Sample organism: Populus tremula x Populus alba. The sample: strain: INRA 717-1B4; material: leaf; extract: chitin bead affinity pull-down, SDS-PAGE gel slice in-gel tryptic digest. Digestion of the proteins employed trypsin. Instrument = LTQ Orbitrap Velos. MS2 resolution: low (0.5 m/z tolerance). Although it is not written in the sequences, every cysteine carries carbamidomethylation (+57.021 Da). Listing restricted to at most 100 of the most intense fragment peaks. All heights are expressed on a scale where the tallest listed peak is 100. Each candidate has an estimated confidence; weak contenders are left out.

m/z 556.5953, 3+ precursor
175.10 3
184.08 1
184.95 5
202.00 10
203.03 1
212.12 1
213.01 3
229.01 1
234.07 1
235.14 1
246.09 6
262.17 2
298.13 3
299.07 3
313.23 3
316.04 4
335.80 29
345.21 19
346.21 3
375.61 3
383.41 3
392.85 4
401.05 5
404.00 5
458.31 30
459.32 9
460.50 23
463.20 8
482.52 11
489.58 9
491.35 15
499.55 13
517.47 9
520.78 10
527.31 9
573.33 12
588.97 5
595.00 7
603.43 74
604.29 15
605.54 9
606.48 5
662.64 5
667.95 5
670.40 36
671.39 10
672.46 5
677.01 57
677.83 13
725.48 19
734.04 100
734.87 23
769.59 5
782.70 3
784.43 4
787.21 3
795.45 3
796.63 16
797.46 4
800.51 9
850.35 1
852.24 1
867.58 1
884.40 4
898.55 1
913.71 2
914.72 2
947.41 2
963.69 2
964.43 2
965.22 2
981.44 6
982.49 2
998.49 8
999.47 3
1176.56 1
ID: SNNFDGLNNPDIVAR + a sodium ion in place of a proton (+21.982 Da) (site open) (confidence 90%)
Measured neutral mass: 1666.764 Da
Fragment assignments: 175.10 y1; 202.00 b2; 246.09 y2; 298.13 b3-H2O; 299.07 b3-NH3; 316.04 b3; 335.80 y6^2; 345.21 y3; 392.85 y7^2; 458.31 y4; 459.32 y4 M+1; 463.20 b4; 499.55 b9^2; 573.33 y5; 603.43 y11^2; 605.54 b11^2; 667.95 y12-H2O^2; 670.40 y6; 671.39 y6 M+1; 677.01 y12^2; 734.04 y13^2; 784.43 y7; 884.40 b8; 898.55 y8; 998.49 b9; 999.47 b9 M+1